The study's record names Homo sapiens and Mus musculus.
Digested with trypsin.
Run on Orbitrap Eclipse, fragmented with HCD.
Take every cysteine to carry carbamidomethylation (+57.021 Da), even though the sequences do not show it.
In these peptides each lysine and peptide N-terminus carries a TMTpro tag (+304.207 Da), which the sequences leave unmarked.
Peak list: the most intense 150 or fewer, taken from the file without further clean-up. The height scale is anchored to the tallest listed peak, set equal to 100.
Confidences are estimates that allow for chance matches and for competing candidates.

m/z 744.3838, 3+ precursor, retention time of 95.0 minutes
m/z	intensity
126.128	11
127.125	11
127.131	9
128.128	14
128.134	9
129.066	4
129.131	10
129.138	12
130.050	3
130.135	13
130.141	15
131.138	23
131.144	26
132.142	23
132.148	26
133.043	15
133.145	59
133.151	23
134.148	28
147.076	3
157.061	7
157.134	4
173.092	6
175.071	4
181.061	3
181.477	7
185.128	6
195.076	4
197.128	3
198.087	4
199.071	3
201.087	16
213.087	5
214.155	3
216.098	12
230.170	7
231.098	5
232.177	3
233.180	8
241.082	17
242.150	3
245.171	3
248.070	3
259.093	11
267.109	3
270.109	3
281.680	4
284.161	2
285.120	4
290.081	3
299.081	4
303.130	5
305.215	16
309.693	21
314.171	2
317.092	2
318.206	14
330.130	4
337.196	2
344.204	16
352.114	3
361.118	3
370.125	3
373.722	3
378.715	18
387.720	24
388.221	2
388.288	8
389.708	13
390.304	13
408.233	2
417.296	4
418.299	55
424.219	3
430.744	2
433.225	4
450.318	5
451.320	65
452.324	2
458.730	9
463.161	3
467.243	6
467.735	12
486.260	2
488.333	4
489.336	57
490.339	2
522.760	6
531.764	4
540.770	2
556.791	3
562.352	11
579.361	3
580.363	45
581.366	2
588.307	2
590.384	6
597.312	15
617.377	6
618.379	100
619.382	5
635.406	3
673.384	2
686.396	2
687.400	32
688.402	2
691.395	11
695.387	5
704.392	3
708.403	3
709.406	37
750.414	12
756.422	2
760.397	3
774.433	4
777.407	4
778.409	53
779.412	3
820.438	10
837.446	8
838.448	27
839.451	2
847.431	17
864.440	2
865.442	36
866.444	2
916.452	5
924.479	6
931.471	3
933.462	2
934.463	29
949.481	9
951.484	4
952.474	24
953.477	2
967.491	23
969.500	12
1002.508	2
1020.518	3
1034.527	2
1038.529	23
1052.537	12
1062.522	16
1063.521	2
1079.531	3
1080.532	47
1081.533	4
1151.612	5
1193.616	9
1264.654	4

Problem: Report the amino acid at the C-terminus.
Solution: K = lysine.

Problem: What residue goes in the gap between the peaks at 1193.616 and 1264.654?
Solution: The separation is 71.038, consistent with alanine (A) at residue mass 71.037.

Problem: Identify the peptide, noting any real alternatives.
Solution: IAECSSQLAEEEEK
Assignment confidence: secure, 99%

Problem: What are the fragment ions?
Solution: 618.38 b3 | 451.32 y1 | 133.15 reporter ion | 489.34 b2 | 418.30 b1 | 778.41 b4 | 1080.53 b7 | 580.36 y2 | 709.41 y3 | 865.44 b5 | 934.46 b6-H2O | 134.15 reporter ion | 838.45 y4 | 132.15 reporter ion | 131.14 reporter ion | 952.47 b6 | 131.14 reporter ion | 132.14 reporter ion | 133.15 reporter ion | 967.49 y5 | 1038.53 y6 | 847.43 b5-H2O | 241.08 internal-EE-H2O | 201.09 internal-AE | 1062.52 b7-H2O | 305.22 tag ion | 133.04 imm C(cam) | 130.14 reporter ion | 128.13 reporter ion | 130.14 reporter ion | 390.30 a1 | 216.10 internal-SQ | 1052.54 a7 | 750.41 a4 | 129.14 reporter ion | 126.13 reporter ion | 127.13 reporter ion | 562.35 y2-H2O | 259.09 internal-EE | 691.40 y3-H2O | 129.13 reporter ion | 820.44 y4-H2O | 1193.62 b8 | 949.48 y5-H2O | 128.13 reporter ion | 127.13 reporter ion | 837.45 a5 | 157.06 internal-SS-H2O | 173.09 internal-AE-CO | 590.38 a3 | 185.13 internal-LA | 924.48 a6 | 231.10 internal-EE-CO | 619.38 b3 isotope | 303.13 internal-SSQ | 1151.61 y7 | 175.07 internal-SS | 281.68 y2-H2O^2 | 157.13 internal-LA-CO | 1081.53 b7 isotope | 285.12 internal-SSQ-H2O | 1264.65 b9 | 330.13 internal-AEE | 198.09 internal-SQ-H2O | 779.41 b4 isotope | 1020.52 y6-H2O | 463.16 internal-CSSQ | 290.08 internal-EC | 242.15 internal-QL | 248.07 internal-CS | 147.08 internal-SS-CO | 214.16 internal-QL-CO | 760.40 b4-H2O | 361.12 internal-AEC | 1063.52 b7-H2O isotope | 490.34 b2 isotope | 452.32 y1 isotope | 953.48 b6 isotope | 866.44 b5 isotope | 314.17 internal-LAE | 581.37 y2 isotope | 839.45 y4 isotope